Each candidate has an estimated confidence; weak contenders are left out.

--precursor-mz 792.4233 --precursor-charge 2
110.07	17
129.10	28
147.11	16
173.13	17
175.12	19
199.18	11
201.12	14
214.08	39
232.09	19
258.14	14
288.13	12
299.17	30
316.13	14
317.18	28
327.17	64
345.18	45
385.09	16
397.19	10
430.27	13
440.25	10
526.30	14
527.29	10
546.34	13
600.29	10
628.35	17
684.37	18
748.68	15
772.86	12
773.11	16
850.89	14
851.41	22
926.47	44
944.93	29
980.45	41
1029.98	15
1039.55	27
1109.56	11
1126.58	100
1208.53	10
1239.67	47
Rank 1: GSSIISLNQGTHIEK, firm
Modifications: none
Monoisotopic mass: 1582.8315 Da
Matched intensity: 62%
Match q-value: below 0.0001
Neutral mass: 1582.832 Da
Fragment annotation: y1 at 147.11; y4 at 526.30; y6 at 684.37; y8 at 926.47; y9 at 1039.55; y10 at 1126.58; y11 at 1239.67; b3 at 232.09; b4 at 345.18; y1-H2O at 129.10; y2-H2O at 258.14; y10-NH3 at 1109.56; b3-H2O at 214.08; b4-H2O at 327.17; b5-H2O at 440.25; a4 at 317.18; internal SI-CO at 173.13; internal SI at 201.12; Imm-H at 110.07

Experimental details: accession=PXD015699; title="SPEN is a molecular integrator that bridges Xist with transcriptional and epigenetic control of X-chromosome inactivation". The sample was prepared from Mus musculus. Peptides were produced with trypsin as the protease. Mass spectrometer Q Exactive HF-X, fragmentation HCD.